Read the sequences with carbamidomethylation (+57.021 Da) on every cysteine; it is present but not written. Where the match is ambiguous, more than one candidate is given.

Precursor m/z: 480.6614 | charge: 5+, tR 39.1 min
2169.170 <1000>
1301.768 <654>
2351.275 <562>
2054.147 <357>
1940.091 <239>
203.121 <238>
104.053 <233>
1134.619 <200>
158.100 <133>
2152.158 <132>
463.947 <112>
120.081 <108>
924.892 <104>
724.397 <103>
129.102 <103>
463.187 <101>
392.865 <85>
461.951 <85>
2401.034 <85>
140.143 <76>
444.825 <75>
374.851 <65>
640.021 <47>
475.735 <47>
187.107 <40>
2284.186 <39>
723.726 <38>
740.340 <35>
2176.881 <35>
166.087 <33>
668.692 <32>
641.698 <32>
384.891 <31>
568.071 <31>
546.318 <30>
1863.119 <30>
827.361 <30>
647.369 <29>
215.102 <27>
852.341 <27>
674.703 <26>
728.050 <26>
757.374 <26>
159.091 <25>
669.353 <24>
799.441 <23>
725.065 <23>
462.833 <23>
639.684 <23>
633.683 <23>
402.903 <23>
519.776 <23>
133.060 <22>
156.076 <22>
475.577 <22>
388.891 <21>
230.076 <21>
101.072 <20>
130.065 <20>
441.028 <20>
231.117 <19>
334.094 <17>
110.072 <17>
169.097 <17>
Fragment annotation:
m/z 2169.170: y18
m/z 1301.768: y11
m/z 2054.147: y17
m/z 1940.091: y16
m/z 203.121: a2
m/z 104.053: imm. M
m/z 1134.619: y19²⁺
m/z 2152.158: y18-NH3
m/z 120.081: imm. F
m/z 187.107: int VD-CO
m/z 723.726: y18³⁺
m/z 166.087: y1
m/z 546.318: y9²⁺
m/z 647.369: y16³⁺
m/z 215.102: int VD
m/z 159.091: imm. W
m/z 230.076: int DN
m/z 101.072: imm. Q
m/z 231.117: b2
m/z 169.097: int PA
Hits: {"MVDNWRPAQPLKNRQIKASF": "probable"}
PTMs: none
Monoisotopic mass: 2398.2692 Da
Mass error: +0.6 ppm
Share of listed intensity explained: 58%
Backbone bonds with an ion: 7 of 19
Residues whose order the peaks leave open: W5-Q9, P10-L11, K12-S19

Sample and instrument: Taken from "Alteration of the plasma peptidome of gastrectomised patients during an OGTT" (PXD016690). The sample was prepared from Homo sapiens. Sample details: material: blood plasma; extract: acetonitrile precipitation and HLB solid-phase extraction (peptides). The workflow contained no protease digestion step. Measurements were performed with Q Exactive as the instrument.